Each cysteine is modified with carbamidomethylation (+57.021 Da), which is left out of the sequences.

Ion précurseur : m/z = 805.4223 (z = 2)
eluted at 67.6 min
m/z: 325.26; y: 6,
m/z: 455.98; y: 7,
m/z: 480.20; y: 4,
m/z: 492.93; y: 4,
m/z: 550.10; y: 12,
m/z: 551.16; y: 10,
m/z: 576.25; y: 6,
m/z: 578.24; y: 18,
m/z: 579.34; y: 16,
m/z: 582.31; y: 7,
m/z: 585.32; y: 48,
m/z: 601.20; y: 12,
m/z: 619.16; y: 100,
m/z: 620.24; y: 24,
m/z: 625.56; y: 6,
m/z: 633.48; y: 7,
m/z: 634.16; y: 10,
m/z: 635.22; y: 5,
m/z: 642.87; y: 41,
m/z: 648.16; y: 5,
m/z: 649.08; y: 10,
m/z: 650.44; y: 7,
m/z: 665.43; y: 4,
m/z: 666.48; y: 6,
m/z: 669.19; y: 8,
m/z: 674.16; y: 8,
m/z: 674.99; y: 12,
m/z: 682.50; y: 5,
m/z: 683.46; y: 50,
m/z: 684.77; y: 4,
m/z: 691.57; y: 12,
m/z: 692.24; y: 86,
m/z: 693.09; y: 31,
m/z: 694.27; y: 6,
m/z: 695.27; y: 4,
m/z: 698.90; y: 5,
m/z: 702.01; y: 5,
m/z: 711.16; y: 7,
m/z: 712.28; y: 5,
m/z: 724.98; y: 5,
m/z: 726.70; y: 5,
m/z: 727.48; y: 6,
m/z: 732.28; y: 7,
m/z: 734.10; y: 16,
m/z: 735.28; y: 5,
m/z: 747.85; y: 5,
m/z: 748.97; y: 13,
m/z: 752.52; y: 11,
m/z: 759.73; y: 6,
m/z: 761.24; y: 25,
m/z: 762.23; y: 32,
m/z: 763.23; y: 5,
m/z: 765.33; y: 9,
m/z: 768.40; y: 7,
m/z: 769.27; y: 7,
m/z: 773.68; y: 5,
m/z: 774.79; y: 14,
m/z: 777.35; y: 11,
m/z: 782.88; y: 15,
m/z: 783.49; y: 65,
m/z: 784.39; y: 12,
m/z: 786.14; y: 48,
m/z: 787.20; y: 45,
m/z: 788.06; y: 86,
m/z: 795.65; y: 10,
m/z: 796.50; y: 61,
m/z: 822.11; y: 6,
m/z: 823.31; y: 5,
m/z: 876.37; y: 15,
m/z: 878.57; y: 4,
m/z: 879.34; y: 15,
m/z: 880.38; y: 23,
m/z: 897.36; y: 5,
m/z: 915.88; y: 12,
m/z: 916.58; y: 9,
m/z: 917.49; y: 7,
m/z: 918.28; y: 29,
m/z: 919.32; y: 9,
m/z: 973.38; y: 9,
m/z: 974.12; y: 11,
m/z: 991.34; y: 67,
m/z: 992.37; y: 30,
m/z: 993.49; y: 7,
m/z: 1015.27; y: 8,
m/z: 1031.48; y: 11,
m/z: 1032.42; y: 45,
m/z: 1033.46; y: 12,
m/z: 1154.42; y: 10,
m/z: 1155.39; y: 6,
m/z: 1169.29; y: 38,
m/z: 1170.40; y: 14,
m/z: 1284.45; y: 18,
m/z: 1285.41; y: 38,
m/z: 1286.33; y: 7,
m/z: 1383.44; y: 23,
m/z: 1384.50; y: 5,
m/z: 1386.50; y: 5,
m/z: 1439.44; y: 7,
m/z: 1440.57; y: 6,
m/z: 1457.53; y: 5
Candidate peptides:
#1 LIVDHNIADYMTAK[+6.0201] [99%]
Modifications: a heavy SILAC label on K14 | Molecular formula: C65[13C]6H114N18O22S | Error: +1.5 ppm | Cleavages seen: 12 of 13 | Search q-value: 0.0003 | Protein match: Pre-mRNA-processing-splicing factor 8 (Prpf8, Q99PV0) | Position in protein: 999-1012 | Protein's organism: Mus musculus | Measured neutral mass: 1608.830 Da | Order not fixed by the main ion series: I7-A8
Explained peaks: 325.26 -> y3 | 455.98 -> y4 | 619.16 -> y5 | 734.10 -> y6 | 918.28 -> y8 | 1032.42 -> y9 | 1169.29 -> y10 | 585.32 -> y10^2 | 1284.45 -> y11 | 642.87 -> y11^2 | 1383.44 -> y12 | 748.97 -> y13^2 | 578.24 -> b5 | 692.24 -> b6 | 876.37 -> b8 | 991.34 -> b9 | 1154.42 -> b10 | 1285.41 -> b11 | 1386.50 -> b12 | 1457.53 -> b13 | 601.20 -> y5-18 | 1015.27 -> y9-17 | 674.16 -> b6-18 | 674.99 -> b6-17 | 973.38 -> b9-18 | 1439.44 -> b13-18 | 550.10 -> a5 | 777.35 -> a7 | 796.50 -> prec-18^2 | 620.24 -> y5 13C | 693.09 -> b6 13C | 735.28 -> y6 13C | 919.32 -> y8 13C | 992.37 -> b9 13C | 1033.46 -> y9 13C | 1155.39 -> b10 13C | 1170.40 -> y10 13C | 1286.33 -> b11 13C | 1384.50 -> y12 13C

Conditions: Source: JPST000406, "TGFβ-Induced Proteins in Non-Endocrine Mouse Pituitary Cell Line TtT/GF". Taxon: Mus musculus. Experimental condition: strain: TtT/GF; material: cultured cells; silac mix: vehicle (light) and TGFβ (heavy); fraction: fraction 8. Enzyme: trypsin. Acquired on LTQ Orbitrap. Fragment m/z values are accurate only to about 0.5.